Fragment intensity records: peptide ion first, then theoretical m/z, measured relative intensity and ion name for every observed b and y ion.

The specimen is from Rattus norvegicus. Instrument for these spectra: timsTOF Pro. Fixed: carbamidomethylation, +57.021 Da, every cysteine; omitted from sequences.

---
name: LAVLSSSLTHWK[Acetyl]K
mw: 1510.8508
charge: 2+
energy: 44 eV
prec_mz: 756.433
MZ: [284.197, 1028.552, 1115.584, 741.404, 317.218, 1195.647, 941.520, 571.345, 872.509, 640.357, 484.313, 503.298, 1228.668, 854.488]
rel: [100, 97, 96, 92, 88, 78, 68, 58, 54, 53, 46, 43, 42, 38]
assignment: ["b3", "y8", "y9", "y5", "y2", "b11", "y7", "b6", "b9", "y4", "b5", "y3", "y10", "y6"]

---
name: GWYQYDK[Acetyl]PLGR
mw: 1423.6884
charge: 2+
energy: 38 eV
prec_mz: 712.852
MZ: [407.171, 727.410, 612.383, 1080.479, 535.230, 442.277, 698.293, 890.473, 232.140, 1181.595, 1193.563, 1018.532, 983.426, 813.320]
rel: [100, 93, 90, 90, 77, 76, 74, 73, 69, 69, 69, 64, 52, 43]
assignment: ["b3", "y6", "y5", "b8", "b4", "y4", "b5", "y7", "y2", "y9", "b9", "y8", "b7", "b6"]

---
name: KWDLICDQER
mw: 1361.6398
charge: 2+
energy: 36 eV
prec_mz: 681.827
MZ: [656.377, 304.162, 1234.552, 707.278, 543.293, 547.247, 820.362, 1048.473, 816.407]
rel: [100, 50, 46, 45, 35, 30, 27, 27, 21]
assignment: ["b5", "y2", "y9", "y5", "b4", "y4", "y6", "y8", "b6"]

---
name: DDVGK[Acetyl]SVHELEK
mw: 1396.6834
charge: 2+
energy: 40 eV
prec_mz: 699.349
MZ: [655.341, 841.441, 276.155, 231.061, 330.130, 754.409, 387.151, 1068.568, 389.239, 644.289, 1122.543, 518.282, 557.257, 880.416, 1251.585, 1167.637, 1009.458, 1011.547]
rel: [100, 87, 62, 54, 52, 50, 48, 45, 34, 31, 28, 26, 20, 20, 18, 16, 13, 10]
assignment: ["y5", "y7", "y2", "b2", "b3", "y6", "b4", "y9", "y3", "b6", "b10", "y4", "b5", "b8", "b11", "y10", "b9", "y8"]

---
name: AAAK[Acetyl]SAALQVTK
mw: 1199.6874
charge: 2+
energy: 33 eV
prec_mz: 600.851
MZ: [817.478, 730.446, 475.287, 659.409, 588.372, 384.224, 987.583, 613.330, 471.256, 347.229, 248.160, 953.541, 542.293, 726.414, 214.119, 1058.620, 854.473]
rel: [100, 48, 28, 27, 19, 17, 14, 12, 11, 10, 9, 9, 8, 7, 6, 5, 3]
assignment: ["y8", "y7", "y4", "y6", "y5", "b4", "y9", "b7", "b5", "y3", "y2", "b10", "b6", "b8", "b3", "y10", "b9"]